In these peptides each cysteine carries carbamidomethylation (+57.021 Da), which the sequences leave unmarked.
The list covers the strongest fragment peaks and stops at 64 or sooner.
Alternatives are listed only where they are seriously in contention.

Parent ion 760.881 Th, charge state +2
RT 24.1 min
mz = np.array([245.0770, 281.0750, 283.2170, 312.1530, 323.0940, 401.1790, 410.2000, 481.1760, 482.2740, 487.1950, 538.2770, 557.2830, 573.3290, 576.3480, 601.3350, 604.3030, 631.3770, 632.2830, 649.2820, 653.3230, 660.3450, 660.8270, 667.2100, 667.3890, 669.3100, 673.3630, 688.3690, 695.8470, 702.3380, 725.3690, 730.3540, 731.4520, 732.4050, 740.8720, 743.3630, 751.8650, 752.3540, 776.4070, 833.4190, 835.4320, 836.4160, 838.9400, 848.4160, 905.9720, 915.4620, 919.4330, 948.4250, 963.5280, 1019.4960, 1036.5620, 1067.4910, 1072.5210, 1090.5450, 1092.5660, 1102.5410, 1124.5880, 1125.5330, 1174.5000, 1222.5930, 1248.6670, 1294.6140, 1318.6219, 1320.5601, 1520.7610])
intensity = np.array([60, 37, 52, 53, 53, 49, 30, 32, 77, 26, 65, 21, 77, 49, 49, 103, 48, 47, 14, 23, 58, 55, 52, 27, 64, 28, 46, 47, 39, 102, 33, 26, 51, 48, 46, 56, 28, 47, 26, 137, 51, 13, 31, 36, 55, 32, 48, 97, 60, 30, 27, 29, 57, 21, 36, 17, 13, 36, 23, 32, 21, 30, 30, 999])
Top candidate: ALEDEKFDALVDR
Match probability: 99%
Formula: C66H105N17O24 | Explained intensity: 51% | Backbone bonds with an ion: 7 of 12 | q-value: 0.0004 | Protein: non-specific serine/threonine protein kinase (LOC107788756, A0A1S3ZNK3) | Residues: 537-549 | Observed mass: 1519.747 Da
Assigned peaks:
y8^2	482.2740
y9-NH3^2	538.2770
y5	573.3290
y10^2	604.3030
b6-NH3	669.3100
y6	688.3690
y12^2	725.3690
precursor-H2O^2	751.8650
b7	833.4190
y7	835.4320
b8	948.4250
y8	963.5280
y9	1092.5660
y11-H2O	1318.6219
precursor	1520.7610

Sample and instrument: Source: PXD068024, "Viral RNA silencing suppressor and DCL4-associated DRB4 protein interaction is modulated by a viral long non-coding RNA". The sample analysed here came from Nicotiana benthamiana. Sample details: material: leaf; treatment: TurboID-EYFP-p14 (bait); extract: streptavidin enrichment of biotinylated proteins; dose: 200 µM biotin; time: 40 h post-infiltration plus 6 h biotin; method: timsTOF Pro 2, DDA. Proteins were subjected to digestion with trypsin.